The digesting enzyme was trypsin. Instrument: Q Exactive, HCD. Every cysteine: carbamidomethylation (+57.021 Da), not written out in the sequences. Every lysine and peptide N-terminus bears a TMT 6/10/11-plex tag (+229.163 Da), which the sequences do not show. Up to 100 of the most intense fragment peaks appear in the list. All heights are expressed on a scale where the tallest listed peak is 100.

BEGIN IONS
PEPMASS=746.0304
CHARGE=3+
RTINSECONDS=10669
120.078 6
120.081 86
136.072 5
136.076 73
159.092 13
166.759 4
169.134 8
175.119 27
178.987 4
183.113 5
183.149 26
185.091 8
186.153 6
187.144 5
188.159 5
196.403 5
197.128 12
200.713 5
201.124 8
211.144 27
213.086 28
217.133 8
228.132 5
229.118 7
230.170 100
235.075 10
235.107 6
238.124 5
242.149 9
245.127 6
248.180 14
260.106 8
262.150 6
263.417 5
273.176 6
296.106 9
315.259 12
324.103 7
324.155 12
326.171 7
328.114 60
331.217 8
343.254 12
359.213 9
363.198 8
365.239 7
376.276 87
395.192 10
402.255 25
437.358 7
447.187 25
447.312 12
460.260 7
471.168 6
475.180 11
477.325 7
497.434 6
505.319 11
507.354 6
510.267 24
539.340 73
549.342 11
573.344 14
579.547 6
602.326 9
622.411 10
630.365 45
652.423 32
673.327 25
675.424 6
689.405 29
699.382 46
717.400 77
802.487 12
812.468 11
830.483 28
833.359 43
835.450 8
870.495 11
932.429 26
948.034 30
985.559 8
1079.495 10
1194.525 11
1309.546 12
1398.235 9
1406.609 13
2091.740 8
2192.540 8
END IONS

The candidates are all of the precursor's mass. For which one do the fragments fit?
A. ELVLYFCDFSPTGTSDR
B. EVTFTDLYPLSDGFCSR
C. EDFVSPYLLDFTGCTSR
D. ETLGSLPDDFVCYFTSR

D (ETLGSLPDDFVCYFTSR). b and y ions matched to peaks: 3 for A, 3 for B, 4 for C and 17 for D.

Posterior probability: 99%
Peaks accounted for: 230.170 is intact tag, 120.081 is immonium F, 717.400 is b5, 136.076 is immonium Y, 328.114 is int(PDD), 699.382 is b5-H2O, 630.365 is b4, 833.359 is y6, 689.405 is a5, 830.483 is b6, 175.119 is y1, 932.429 is y7, 673.327 is y5, 510.267 is y4, 573.344 is b3, 1406.609 is y11, 1309.546 is y10, 802.487 is a6, 812.468 is b6-H2O, 1194.525 is y9, 475.180 is int(PDDF), 1079.495 is y8, 359.213 is b1, 331.217 is a1, 363.198 is y3, 460.260 is b2, 326.171 is int(LPD), 471.168 is int(CYF), 245.127 is y2-NH3, 262.150 is y2